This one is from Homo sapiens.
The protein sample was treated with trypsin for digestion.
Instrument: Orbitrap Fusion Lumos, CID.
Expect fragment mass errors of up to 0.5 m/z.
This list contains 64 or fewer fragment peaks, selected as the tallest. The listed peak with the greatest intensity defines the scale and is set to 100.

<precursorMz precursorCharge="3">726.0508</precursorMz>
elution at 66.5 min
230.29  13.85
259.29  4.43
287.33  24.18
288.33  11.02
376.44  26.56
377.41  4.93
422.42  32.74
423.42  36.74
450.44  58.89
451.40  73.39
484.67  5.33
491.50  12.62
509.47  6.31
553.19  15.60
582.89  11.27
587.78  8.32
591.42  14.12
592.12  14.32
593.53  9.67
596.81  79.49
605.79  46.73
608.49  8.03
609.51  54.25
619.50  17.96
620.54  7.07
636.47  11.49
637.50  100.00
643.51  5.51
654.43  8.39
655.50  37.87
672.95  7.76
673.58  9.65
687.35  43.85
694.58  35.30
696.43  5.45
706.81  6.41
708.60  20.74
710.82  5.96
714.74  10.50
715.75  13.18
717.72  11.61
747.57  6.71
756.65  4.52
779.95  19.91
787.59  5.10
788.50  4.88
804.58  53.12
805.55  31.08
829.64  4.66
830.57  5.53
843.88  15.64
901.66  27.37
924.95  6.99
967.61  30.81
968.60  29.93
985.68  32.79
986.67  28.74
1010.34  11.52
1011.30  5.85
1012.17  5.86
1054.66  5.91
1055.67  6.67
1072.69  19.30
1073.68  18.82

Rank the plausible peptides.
{"(tmt)-VNLSLNDSHYGQQDK(tmt)": "99%"}

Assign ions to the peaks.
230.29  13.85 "unknown"
259.29  4.43 "unknown"
287.33  24.18 "unknown"
288.33  11.02 "unknown"
376.44  26.56 "y1"
377.41  4.93 "y1 isotope"
422.42  32.74 "unknown"
423.42  36.74 "unknown"
450.44  58.89 "unknown"
451.40  73.39 "unknown"
484.67  5.33 "unknown"
491.50  12.62 "y2"
509.47  6.31 "unknown"
553.19  15.60 "y7^2"
582.89  11.27 "unknown"
587.78  8.32 "unknown"
591.42  14.12 "unknown"
592.12  14.32 "unknown"
593.53  9.67 "unknown"
596.81  79.49 "unknown"
605.79  46.73 "b9^2"
608.49  8.03 "unknown"
609.51  54.25 "unknown"
619.50  17.96 "y3"
620.54  7.07 "y3 isotope"
636.47  11.49 "unknown"
637.50  100.00 "unknown"
643.51  5.51 "b4"
654.43  8.39 "unknown"
655.50  37.87 "unknown"
672.95  7.76 "unknown"
673.58  9.65 "unknown"
687.35  43.85 "b10^2"
694.58  35.30 "unknown"
696.43  5.45 "unknown"
706.81  6.41 "unknown"
708.60  20.74 "unknown"
710.82  5.96 "y10^2"
714.74  10.50 "unknown"
715.75  13.18 "b11^2"
717.72  11.61 "unknown"
747.57  6.71 "y4"
756.65  4.52 "b5"
779.95  19.91 "unknown"
787.59  5.10 "y5-NH3"
788.50  4.88 "unknown"
804.58  53.12 "y5"
805.55  31.08 "y5 isotope"
829.64  4.66 "unknown"
830.57  5.53 "unknown"
843.88  15.64 "b13^2"
901.66  27.37 "unknown"
924.95  6.99 "unknown"
967.61  30.81 "y6"
968.60  29.93 "unknown"
985.68  32.79 "b7"
986.67  28.74 "unknown"
1010.34  11.52 "unknown"
1011.30  5.85 "unknown"
1012.17  5.86 "unknown"
1054.66  5.91 "b8-H2O"
1055.67  6.67 "b8-NH3"
1072.69  19.30 "b8"
1073.68  18.82 "unknown"

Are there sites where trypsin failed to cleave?
Zero.